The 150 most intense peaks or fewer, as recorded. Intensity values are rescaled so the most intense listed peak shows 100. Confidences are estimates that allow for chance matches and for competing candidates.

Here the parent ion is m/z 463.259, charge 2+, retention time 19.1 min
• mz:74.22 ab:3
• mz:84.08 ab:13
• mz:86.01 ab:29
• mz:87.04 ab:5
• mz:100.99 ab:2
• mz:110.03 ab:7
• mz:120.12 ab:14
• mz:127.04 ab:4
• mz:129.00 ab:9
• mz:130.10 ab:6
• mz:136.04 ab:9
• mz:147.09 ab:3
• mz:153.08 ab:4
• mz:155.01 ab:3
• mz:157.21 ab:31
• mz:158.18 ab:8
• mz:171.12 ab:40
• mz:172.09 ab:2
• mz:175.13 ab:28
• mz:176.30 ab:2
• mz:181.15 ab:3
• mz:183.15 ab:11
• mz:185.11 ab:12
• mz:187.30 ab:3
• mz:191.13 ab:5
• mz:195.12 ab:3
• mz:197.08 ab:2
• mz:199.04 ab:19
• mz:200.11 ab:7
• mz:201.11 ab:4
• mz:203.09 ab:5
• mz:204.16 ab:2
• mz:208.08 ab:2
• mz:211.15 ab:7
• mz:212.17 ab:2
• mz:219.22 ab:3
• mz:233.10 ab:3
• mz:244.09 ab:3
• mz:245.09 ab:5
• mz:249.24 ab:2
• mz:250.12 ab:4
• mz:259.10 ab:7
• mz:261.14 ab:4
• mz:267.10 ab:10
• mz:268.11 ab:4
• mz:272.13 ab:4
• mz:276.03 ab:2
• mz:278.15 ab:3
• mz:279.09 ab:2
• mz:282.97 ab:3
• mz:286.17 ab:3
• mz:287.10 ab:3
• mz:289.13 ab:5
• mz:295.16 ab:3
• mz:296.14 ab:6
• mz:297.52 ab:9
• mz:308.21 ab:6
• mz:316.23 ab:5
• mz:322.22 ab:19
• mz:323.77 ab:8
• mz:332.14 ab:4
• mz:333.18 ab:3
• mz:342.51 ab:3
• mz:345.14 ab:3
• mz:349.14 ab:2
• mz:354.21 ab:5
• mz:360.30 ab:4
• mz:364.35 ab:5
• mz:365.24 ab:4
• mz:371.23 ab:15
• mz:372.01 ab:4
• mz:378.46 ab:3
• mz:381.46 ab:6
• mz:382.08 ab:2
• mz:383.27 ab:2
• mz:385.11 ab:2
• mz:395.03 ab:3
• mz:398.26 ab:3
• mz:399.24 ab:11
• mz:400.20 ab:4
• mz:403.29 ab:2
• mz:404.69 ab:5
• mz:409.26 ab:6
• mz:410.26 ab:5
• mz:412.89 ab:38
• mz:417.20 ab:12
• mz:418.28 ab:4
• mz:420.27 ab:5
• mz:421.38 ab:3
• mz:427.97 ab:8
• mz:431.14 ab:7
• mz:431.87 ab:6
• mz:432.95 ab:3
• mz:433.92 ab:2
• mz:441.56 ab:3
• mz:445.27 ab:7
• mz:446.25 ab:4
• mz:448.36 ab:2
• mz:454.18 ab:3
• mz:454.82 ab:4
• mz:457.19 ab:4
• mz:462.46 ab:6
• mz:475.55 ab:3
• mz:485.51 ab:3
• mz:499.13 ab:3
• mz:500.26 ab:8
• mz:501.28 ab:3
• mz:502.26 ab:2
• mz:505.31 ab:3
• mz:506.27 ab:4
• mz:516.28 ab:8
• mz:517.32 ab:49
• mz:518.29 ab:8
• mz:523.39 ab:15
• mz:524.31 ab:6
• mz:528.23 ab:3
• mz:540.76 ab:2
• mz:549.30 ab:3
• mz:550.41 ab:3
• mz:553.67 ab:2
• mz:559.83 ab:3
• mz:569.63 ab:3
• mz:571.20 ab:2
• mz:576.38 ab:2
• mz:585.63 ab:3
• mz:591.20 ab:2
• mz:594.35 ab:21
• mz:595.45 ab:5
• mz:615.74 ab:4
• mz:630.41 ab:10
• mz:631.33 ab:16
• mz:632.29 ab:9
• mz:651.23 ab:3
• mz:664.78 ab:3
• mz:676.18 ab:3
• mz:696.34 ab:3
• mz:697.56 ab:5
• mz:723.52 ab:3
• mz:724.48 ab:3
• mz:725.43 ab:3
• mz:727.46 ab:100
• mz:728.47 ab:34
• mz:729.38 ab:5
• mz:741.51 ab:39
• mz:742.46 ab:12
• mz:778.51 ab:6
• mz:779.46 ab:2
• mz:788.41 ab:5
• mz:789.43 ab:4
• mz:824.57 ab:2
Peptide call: TPPLPSSAR
P(correct): 99%
Modified residues: none
Formula: C40H68N12O13
Theoretical neutral mass: 924.5029 Da
Protein match: Uncharacterized protein (TGME49_214880, S8GDJ8)
Neutral mass: 924.503 Da
Residues the ladder does not order: S6-A8
Peak labels: 86.01 Imm-L/I, 157.21 y1-H2O, 171.12 a2, 175.13 y1, 181.15 b2-H2O, 199.04 b2, 278.15 b3-H2O, 409.26 b4, 412.89 y8++, 420.27 y4, 517.32 y5, 518.29 y5 M+1, 630.41 y6, 727.46 y7, 728.47 y7 M+1

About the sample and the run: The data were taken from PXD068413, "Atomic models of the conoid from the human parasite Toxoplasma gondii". The sample was taken from Toxoplasma gondii. Digestion enzyme: trypsin. MS used: Orbitrap Eclipse. Fragment masses are of low resolution, good to about 0.5 m/z.